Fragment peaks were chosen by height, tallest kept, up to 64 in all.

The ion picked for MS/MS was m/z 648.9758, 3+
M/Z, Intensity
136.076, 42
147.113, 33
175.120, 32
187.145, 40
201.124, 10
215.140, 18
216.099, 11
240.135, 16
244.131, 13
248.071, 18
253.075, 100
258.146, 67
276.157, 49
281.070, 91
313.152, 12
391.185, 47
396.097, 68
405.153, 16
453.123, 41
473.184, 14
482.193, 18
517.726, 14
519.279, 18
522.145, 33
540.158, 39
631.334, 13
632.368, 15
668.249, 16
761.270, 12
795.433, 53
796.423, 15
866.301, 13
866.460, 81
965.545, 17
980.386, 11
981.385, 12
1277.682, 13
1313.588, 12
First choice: C[+39.9949]HDGSKPSQVAYLKDEK (confidence 75%)
Peaks accounted for: {"136.076": "imm Y", "147.113": "y1", "216.099": "int SQ", "244.131": "int KD", "253.075": "a2", "258.146": "y2-H2O", "276.157": "y2", "281.070": "b2", "313.152": "int PSQ", "391.185": "y3", "396.097": "b3", "453.123": "b4", "482.193": "b9-NH3++", "519.279": "y4", "522.145": "b5-H2O", "540.158": "b5", "632.368": "y5", "668.249": "b6", "795.433": "y6", "866.460": "y7", "965.545": "y8", "980.386": "b9", "981.385": "b9 isotope", "1277.682": "y11", "1313.588": "b12"}

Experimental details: Derived from Dreissena polymorpha. Proteins were cut into peptides with trypsin. Instrument for these spectra: Q Exactive HF.